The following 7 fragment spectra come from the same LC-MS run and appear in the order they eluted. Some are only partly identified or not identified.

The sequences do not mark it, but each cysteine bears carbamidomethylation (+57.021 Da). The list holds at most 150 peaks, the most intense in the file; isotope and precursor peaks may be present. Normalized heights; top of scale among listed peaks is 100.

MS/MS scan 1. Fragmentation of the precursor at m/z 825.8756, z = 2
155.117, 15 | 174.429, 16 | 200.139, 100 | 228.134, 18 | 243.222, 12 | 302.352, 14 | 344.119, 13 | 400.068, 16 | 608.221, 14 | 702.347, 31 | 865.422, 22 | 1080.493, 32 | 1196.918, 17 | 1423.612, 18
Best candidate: NINNDTNYNNNNVK, probability 0.90
Formula: C66H103N23O27
Assignments:
200.139	a2
1080.493	y9
702.347	y6
865.422	y7
228.134	b2
1423.612	y12
344.119	internal-NND

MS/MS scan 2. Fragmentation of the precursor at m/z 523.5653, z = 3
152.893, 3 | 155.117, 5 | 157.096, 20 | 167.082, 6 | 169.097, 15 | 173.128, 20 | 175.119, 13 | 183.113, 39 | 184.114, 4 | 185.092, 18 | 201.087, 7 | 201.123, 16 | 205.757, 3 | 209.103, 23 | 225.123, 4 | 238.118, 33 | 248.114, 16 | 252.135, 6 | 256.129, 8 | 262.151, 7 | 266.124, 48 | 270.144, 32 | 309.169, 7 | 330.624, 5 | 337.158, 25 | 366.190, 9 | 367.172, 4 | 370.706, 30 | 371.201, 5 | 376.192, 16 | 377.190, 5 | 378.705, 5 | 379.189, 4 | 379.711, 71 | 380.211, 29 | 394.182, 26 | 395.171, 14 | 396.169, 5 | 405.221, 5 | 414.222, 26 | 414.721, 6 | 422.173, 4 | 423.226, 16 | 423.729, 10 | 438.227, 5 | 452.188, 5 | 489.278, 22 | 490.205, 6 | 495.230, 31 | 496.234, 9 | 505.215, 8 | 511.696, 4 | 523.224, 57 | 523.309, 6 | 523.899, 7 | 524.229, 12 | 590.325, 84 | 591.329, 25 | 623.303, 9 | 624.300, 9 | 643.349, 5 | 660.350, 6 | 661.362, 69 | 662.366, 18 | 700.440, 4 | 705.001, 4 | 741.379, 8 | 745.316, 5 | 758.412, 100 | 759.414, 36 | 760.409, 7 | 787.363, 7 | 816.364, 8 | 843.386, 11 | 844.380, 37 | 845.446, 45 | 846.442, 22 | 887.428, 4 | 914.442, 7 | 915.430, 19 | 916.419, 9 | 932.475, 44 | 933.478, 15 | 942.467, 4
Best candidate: no reliable match
Part of the spectrum fits: LSSPATLNSR (2+), giving y1 175.119, b2 201.123, y2 262.151, y3 376.192, y4 489.278, y5 590.325, y6 661.362, y7 758.412, y8 845.446, y9 932.475

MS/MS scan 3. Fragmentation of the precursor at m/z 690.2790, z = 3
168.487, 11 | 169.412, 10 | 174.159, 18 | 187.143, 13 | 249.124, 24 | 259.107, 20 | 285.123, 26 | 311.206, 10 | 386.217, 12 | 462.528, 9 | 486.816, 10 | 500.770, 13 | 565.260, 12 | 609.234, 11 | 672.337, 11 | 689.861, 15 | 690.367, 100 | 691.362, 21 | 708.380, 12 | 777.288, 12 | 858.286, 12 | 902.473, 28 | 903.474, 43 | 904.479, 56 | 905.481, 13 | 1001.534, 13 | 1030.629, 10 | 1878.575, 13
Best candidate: none found

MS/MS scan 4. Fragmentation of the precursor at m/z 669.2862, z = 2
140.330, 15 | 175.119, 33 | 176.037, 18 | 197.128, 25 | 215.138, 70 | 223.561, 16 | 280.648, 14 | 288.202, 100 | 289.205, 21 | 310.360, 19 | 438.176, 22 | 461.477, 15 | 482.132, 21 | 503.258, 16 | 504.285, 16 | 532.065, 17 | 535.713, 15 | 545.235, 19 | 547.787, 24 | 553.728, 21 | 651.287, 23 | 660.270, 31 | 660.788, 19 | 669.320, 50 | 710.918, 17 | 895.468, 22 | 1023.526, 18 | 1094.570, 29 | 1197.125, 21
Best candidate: none found

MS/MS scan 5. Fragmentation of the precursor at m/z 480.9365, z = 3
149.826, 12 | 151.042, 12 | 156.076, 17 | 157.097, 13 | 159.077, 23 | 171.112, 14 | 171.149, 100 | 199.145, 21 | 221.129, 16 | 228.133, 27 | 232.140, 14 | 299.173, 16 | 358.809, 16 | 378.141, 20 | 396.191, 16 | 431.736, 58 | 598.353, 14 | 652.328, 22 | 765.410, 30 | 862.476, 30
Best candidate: ATLHRPWVPAHR, probability 0.55 / anything else, probability 0.45
Assignments:
431.736	b7²⁺
765.410	y6
862.476	b7

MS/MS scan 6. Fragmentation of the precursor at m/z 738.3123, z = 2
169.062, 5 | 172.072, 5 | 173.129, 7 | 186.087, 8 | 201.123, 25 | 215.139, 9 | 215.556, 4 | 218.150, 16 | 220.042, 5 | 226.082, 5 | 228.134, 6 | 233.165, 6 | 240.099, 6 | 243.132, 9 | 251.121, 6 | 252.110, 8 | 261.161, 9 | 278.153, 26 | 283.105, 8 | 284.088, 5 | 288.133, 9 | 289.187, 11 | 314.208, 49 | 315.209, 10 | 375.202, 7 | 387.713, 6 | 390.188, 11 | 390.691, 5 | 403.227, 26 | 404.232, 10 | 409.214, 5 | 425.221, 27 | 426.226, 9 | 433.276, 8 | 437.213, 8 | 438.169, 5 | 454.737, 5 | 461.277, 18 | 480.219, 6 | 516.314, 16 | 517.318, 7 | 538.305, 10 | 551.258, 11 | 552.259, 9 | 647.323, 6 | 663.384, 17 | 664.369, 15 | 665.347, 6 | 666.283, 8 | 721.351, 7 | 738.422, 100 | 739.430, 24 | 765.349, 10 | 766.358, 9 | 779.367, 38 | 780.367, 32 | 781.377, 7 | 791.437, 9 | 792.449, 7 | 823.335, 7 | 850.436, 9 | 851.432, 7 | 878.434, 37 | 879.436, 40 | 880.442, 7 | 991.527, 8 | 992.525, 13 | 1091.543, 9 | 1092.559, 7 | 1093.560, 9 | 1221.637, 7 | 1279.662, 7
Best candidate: no confident match
Part of the spectrum fits: LGEHNIDVLEGNEQFINAAK (3+), giving y2 218.150, y3 289.187, y4 403.227, b4 437.213, y5 516.314, b5 551.258, y6 663.384, b7 779.367, y7 791.437, b8 878.434, b9 991.527, y10 1091.543

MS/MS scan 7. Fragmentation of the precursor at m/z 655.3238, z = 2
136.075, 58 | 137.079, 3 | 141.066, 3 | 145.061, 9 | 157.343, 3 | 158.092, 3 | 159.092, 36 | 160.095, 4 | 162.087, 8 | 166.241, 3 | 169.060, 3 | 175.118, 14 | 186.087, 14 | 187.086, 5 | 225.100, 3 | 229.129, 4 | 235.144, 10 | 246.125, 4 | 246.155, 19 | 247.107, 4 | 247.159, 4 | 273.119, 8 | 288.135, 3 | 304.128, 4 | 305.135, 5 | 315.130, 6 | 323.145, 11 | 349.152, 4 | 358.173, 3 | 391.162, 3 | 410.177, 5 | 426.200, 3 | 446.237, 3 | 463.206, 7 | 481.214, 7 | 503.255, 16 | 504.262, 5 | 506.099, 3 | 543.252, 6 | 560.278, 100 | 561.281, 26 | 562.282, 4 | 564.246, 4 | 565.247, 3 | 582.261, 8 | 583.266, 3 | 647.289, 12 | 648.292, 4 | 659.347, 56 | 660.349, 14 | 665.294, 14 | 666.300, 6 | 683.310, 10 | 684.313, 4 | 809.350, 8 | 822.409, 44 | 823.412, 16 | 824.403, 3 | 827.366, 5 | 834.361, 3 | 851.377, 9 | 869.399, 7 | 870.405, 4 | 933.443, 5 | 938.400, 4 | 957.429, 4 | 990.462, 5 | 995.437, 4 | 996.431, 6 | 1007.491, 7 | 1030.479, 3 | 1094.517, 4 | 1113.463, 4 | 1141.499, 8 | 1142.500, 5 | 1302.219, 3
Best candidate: unknown
Part of the spectrum fits: NAHSATTWSGQYVGGAEAR (3+), giving y1 175.118, b2 186.087, y2 246.155, b3 323.145, b4 410.177, y4 446.237, b5 481.214, y5 503.255, y6 560.278, b6 582.261, y7 659.347, b7 683.310, y8 822.409, b8 869.399, y10 1007.491, y11 1094.517, b11 1141.499

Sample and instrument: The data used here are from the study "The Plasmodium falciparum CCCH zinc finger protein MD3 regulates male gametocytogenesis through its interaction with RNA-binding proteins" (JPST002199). The study asks how the CCCH zinc finger protein MD3 controls male gametocyte development in Plasmodium falciparum. Proximity labelling (BioID) of MD3 in gametocytes, followed by mass spectrometry of the biotinylated proteins, was used to map its interaction network. Conditions of this sample: organism: Plasmodium falciparum. The proteins had been digested by trypsin. Dissociation method: HCD.